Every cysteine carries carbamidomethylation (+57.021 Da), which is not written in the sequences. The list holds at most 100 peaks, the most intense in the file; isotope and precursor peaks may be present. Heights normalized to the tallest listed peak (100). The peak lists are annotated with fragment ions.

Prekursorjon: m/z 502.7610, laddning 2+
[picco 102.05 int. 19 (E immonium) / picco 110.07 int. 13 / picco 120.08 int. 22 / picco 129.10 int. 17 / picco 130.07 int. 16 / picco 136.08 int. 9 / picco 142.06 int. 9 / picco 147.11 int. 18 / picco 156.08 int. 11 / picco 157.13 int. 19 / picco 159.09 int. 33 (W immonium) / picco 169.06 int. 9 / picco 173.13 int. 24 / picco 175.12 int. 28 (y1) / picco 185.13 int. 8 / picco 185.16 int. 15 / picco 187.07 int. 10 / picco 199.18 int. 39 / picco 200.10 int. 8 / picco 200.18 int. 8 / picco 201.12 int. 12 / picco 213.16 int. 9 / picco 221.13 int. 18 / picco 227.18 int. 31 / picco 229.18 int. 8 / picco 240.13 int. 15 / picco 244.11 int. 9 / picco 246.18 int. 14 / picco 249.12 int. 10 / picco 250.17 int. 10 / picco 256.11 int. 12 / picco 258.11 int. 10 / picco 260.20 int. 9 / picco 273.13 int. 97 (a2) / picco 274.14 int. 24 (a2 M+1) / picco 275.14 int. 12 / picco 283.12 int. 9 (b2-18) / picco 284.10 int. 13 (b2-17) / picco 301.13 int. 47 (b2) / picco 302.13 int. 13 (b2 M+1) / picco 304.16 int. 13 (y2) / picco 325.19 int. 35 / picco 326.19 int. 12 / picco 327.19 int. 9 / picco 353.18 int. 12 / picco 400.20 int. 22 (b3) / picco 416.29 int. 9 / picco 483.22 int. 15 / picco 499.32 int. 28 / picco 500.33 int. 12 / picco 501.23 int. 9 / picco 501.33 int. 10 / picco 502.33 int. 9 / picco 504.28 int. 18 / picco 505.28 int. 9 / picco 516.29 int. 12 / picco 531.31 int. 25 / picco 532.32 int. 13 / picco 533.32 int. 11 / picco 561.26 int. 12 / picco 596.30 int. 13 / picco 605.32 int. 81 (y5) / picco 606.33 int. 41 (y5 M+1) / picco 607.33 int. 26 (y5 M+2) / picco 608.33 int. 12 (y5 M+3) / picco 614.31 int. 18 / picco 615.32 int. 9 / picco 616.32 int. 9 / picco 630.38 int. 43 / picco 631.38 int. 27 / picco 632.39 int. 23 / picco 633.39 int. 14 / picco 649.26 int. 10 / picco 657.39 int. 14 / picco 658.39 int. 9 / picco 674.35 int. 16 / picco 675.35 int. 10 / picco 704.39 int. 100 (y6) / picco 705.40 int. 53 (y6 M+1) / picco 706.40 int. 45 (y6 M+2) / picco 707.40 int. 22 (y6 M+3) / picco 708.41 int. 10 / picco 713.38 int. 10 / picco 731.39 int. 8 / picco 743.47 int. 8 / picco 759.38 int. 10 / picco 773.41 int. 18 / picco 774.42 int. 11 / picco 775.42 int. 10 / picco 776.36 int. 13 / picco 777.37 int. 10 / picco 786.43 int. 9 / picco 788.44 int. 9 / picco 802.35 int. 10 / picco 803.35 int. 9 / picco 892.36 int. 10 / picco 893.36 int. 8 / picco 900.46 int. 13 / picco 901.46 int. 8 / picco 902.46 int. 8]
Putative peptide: NWVTTVER - 0.95
Mods: none
Molecular formula: C44H69N13O14
Precursor error: -1.2 ppm
Share of listed intensity explained: 39%
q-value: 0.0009
Order not fixed by the main ion series: N1-W2, T4-V6

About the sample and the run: The sample originates from Escherichia coli. The sample: material: cells; medium: M9 minimal medium with glucose; extract: TCA-acetone protein extract, FASP tryptic digest; treatment: 13C-glucose labelling; dose: 5% 13C atom abundance. Protein digestion was performed with trypsin. The peptide ions were fragmented by HCD; the mass spectrometer was Orbitrap Fusion.